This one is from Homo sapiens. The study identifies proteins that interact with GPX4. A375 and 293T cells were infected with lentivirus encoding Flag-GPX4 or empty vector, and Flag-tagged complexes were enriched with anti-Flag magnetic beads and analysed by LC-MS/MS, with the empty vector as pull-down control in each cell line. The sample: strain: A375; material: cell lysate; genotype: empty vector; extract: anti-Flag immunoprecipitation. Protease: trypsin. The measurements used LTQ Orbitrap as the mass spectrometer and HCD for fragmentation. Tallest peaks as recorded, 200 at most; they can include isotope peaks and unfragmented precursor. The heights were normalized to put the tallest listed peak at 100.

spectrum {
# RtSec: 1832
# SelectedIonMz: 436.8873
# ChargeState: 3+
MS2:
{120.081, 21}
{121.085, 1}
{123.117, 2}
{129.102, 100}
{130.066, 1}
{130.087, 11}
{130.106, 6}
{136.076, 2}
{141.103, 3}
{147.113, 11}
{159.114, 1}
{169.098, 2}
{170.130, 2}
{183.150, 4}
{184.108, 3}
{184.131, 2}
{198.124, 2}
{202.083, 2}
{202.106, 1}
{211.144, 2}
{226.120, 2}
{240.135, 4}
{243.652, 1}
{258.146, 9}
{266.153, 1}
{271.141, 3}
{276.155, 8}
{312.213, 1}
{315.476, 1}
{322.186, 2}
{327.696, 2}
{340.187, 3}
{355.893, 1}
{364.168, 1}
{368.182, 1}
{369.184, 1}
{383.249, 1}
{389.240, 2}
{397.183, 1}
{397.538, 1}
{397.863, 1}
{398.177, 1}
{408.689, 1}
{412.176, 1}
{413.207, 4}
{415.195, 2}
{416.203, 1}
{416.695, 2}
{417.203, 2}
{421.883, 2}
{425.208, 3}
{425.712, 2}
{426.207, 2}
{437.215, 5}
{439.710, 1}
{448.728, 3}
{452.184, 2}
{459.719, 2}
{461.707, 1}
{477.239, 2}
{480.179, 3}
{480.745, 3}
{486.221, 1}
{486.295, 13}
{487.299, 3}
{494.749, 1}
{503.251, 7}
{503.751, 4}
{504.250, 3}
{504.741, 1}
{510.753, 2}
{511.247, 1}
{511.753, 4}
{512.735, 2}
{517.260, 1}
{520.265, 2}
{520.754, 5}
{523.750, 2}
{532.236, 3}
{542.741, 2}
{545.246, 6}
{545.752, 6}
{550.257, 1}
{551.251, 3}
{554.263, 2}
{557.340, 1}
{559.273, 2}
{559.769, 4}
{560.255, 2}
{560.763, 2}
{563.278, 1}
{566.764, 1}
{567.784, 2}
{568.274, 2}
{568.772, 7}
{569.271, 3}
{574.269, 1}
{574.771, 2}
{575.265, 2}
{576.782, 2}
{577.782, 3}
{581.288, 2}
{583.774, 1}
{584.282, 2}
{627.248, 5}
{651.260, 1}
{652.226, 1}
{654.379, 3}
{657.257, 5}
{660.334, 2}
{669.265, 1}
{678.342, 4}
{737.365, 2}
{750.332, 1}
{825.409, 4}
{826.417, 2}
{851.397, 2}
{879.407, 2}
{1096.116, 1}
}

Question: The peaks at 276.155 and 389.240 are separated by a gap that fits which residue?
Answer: Gap 113.085: leucine or isoleucine (L/I), residue mass 113.084.

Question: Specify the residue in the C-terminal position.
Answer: Lysine, written K.

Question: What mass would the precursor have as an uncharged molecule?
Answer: 1307.640 Da, i.e. (m/z − 1.00728) × 3.

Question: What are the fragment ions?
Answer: 147.11 (y1) | 276.16 (y2) | 389.24 (y3) | 486.30 (y4) | 243.65 (y4^2) | 510.75 (y8^2) | 412.18 (b6^2) | 517.26 (b8^2) | 129.10 (y1-H2O) | 130.09 (y1-NH3) | 258.15 (y2-H2O) | 130.07 (y2-NH3^2) | 136.08 (immonium Y) | 130.11 (y1-H2O isotope) | 487.30 (y4 isotope)

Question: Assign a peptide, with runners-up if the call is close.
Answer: KC(+57.02)GQYWPLEK
Confidence in the match: 98%

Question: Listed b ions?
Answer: b6 and b8.

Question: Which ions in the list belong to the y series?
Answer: y1, y2, y3, y4 and y8.

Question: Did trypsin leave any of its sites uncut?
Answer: The number of missed sites is 1: after K1.

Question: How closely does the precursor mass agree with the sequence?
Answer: theoretical_mz=436.8850; error=+5.2 ppm.